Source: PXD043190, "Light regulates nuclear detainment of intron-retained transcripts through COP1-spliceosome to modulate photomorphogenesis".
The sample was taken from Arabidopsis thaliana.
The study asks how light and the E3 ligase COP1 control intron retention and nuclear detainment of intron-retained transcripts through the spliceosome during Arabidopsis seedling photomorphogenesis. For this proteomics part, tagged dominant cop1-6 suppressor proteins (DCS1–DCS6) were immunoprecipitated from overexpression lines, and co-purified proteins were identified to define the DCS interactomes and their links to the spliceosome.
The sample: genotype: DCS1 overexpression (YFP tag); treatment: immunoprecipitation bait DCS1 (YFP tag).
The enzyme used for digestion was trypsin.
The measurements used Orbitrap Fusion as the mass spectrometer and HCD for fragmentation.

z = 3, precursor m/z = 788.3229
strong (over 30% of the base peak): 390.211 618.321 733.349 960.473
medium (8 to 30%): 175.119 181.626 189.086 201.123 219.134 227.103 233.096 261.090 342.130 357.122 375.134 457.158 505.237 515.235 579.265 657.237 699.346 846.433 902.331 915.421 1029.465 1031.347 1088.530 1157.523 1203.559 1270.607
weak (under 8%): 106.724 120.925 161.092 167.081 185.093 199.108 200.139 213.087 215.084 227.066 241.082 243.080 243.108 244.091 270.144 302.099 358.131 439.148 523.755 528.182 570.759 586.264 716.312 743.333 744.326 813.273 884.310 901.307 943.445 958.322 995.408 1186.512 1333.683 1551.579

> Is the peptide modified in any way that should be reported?
Negative.

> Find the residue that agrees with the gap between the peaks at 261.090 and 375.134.
The gap is 114.044, which matches asparagine (N), residue mass 114.043.

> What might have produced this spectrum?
{"EMNPEDDAEEDGANIDLDSQR": "confident, 99%"}

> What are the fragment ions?
175.119 y1, 390.211 y3, 505.237 y4, 618.321 y5, 733.349 y6, 846.433 y7, 960.473 y8, 1088.530 y10, 1203.559 y11, 261.090 b2, 375.134 b3, 943.445 y8-NH3, 243.080 b2-H2O, 357.122 b3-H2O, 813.273 b7-H2O, 884.310 b8-H2O, 233.096 a2, 199.108 internal PE-CO, 227.103 internal PE, 243.108 internal GAN, 244.091 internal DGA, 302.099 internal DDA, 342.130 internal PED, 457.158 internal PEDD, 657.237 internal PEDDAE